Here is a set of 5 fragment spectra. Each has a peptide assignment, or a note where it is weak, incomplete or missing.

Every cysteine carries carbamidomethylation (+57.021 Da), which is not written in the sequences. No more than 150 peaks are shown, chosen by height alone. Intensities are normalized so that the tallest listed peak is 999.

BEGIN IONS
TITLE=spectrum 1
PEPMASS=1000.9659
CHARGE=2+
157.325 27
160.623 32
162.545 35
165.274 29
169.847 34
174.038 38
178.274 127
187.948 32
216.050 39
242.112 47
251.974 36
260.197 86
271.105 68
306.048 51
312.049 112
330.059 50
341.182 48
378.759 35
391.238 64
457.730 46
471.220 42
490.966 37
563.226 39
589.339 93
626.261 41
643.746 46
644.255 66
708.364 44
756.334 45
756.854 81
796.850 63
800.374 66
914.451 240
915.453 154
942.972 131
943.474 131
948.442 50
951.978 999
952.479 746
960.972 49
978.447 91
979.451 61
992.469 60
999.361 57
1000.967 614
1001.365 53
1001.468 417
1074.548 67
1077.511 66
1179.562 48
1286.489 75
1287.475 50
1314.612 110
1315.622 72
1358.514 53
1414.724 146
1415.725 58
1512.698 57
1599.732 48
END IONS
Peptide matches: not identified
Measured neutral mass: 1999.917 Da

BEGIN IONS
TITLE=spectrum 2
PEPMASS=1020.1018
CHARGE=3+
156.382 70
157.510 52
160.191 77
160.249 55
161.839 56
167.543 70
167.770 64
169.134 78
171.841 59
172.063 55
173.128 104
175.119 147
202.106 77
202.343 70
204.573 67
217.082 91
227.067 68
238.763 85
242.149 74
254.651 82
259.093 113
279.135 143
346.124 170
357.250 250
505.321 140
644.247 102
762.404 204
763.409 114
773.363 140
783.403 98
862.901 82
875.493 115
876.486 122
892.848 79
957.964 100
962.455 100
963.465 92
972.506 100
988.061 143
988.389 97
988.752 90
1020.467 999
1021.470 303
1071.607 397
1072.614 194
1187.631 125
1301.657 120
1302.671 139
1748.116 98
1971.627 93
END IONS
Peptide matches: unidentified
Measured neutral mass: 3057.284 Da

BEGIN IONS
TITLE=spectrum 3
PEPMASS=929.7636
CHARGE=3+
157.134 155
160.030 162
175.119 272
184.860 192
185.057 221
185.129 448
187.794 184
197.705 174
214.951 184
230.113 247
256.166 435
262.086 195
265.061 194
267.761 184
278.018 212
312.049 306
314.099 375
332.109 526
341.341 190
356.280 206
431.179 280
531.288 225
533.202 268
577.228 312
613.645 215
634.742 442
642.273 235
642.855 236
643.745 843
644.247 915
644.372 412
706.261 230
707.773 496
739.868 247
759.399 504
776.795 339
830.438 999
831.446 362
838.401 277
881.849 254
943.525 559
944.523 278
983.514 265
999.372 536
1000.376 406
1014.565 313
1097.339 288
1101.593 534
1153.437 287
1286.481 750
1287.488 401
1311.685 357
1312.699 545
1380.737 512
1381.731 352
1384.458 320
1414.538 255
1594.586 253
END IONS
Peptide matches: unassigned
Measured neutral mass: 2786.269 Da

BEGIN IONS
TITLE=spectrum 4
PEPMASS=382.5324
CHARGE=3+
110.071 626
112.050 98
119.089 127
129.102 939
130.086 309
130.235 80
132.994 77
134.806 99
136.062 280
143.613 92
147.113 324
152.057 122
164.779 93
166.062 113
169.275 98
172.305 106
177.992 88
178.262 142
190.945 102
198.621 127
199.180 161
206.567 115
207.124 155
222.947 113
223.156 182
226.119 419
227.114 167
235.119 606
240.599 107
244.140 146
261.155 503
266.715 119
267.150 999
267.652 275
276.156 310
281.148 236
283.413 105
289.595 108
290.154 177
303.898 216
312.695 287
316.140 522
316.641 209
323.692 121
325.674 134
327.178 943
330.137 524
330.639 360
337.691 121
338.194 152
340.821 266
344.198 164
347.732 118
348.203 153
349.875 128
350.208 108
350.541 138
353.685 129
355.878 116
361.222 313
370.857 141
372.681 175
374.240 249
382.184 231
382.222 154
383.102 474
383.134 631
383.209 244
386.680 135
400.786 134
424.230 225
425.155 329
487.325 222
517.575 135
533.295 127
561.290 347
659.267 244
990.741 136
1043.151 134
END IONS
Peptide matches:
1. SRT[+79.9663]PHIINK (0.90)
2. S[+79.9663]RTPHIINK (0.05)
Positional isomers that this scan does not fully resolve.
Measured neutral mass: 1144.575 Da
Peaks accounted for under the best match: 110.071 [immonium H]; 129.102 [y1-H2O]; 130.086 [y1-NH3]; 147.113 [y1]; 227.114 [b2-NH3]; 244.140 [b2]; 261.155 [y2]; 281.148 [b5-H3PO4++]; 312.695 [y5++]; 327.178 [b3-H3PO4]; 330.137 [b5++]; 330.639 [b5++ iso1]; 337.691 [b6-H3PO4++]; 348.203 [int(PHI)]; 349.875 [precursor-H3PO4+++]; 350.208 [precursor-H3PO4+++ iso1]; 350.541 [precursor-H3PO4+++ iso2]; 361.222 [y6++]; 374.240 [y3]; 386.680 [b6++]; 424.230 [b4-H3PO4]; 425.155 [b3]; 487.325 [y4]; 561.290 [b5-H3PO4]; 659.267 [b5]

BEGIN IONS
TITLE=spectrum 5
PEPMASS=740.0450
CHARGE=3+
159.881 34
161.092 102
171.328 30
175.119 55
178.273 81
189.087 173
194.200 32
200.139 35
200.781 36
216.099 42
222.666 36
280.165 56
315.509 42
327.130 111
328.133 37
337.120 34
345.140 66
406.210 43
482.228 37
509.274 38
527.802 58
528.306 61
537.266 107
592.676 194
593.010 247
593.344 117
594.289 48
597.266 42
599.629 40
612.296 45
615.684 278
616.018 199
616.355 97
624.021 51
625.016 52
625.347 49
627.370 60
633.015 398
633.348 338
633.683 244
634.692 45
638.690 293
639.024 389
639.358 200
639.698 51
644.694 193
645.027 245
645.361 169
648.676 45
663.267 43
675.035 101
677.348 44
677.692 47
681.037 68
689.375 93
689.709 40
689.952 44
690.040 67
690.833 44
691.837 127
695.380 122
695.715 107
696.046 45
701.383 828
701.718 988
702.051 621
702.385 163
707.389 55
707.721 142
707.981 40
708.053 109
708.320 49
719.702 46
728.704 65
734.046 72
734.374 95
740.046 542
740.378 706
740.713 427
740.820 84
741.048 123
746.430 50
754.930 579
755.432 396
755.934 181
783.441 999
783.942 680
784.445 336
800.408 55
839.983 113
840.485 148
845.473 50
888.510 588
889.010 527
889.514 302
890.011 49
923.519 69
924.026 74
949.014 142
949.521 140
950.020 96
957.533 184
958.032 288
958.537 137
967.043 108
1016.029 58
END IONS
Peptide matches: no reliable match
Measured neutral mass: 2217.113 Da

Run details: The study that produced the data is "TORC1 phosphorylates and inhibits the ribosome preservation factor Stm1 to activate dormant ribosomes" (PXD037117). Species listed for the study: Saccharomyces cerevisiae and Homo sapiens. Source instrument: Orbitrap Fusion Lumos.